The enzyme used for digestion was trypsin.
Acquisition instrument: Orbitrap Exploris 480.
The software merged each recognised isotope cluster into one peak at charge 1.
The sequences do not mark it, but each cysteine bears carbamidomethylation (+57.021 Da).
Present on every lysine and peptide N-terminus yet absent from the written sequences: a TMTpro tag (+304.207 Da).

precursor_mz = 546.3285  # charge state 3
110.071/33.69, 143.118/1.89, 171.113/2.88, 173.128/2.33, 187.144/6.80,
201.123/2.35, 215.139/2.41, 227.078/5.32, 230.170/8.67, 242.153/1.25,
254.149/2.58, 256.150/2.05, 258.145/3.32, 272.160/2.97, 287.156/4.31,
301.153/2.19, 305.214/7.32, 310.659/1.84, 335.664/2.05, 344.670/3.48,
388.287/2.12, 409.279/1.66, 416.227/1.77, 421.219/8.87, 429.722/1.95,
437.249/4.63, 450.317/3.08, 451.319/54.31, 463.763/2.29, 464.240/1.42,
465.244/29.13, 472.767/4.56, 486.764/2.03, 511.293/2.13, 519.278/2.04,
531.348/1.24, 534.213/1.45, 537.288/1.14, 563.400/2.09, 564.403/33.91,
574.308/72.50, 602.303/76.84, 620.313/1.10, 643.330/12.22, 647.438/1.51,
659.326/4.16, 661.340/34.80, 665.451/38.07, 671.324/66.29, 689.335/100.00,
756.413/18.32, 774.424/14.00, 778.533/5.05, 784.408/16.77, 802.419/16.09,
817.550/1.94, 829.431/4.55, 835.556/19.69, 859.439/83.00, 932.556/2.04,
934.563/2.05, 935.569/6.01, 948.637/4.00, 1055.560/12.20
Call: CHSLGLTLK
Assignment confidence: confident, 99%
Mods: only the fixed ones | Molecular formula: C60[13C]14H127N15[15N]4O19S | Monoisotopic mass: 1635.9627 Da | Observed mass: 1635.964 Da | Residues whose order the peaks leave open: none
Peak labels:
* 689.335 = b3
* 859.439 = b5
* 602.303 = b2
* 574.308 = a2
* 671.324 = b3-H2O
* 451.319 = y1
* 665.451 = y3
* 661.340 = a3
* 564.403 = y2
* 110.071 = H immonium
* 465.244 = b1
* 835.556 = y5
* 784.408 = b4-H2O
* 802.419 = b4
* 774.424 = a4
* 1055.560 = b7-H2O
* 421.219 = b5-H2O++
* 305.214 = whole tag
* 187.144 = int LT-CO
* 778.533 = y4
* 437.249 = a1
* 948.637 = y6
* 258.145 = int SLG
* 272.160 = int GLT
* 171.113 = int LG
* 254.149 = int GLT-H2O
* 215.139 = int LT
* 201.123 = int SL
* 173.128 = int SL-CO
* 486.764 = b6++
* 817.550 = y5-H2O
* 143.118 = int LG-CO
* 409.279 = y5-H2O++
* 647.438 = y3-H2O
* 537.288 = b7++